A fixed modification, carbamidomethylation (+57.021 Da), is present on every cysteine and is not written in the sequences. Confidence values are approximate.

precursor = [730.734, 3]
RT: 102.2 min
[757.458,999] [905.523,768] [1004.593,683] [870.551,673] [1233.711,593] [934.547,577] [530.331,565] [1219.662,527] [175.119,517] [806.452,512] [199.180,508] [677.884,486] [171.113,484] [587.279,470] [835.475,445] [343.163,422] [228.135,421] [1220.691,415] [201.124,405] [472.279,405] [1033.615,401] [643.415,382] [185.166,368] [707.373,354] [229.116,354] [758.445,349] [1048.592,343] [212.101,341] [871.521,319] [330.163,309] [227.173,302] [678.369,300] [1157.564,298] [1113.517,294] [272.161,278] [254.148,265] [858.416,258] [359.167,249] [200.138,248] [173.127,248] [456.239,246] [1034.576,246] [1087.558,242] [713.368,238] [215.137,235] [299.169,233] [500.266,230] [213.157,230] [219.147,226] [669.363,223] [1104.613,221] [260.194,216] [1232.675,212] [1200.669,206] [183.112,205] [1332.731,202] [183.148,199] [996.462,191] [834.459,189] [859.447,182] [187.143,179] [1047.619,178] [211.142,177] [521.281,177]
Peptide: AVTLDPNFLDAYINLGNVLK
Estimated confidence: 0.99
Modifications: none | Elemental formula: C101H160N24O30 | Monoisotopic mass: 2189.1732 Da | Cleavages seen: 11 of 19 | Organism: Homo sapiens | Neutral mass: 2189.180 Da
Ions assigned: y2 260.194; y5 530.331; y6 643.415; y7 757.458; y8 870.551; y9 1033.615; y11 1219.662; y12 1332.731; b2 171.113; b3 272.161; b5 500.266; b11 1157.564; b3-18 254.148; a5 472.279; PNFLD internal 587.279

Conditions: Sample source (organism): Homo sapiens. Peptides were produced with trypsin as the protease. Fragmentation: HCD; instrument: Q Exactive HF.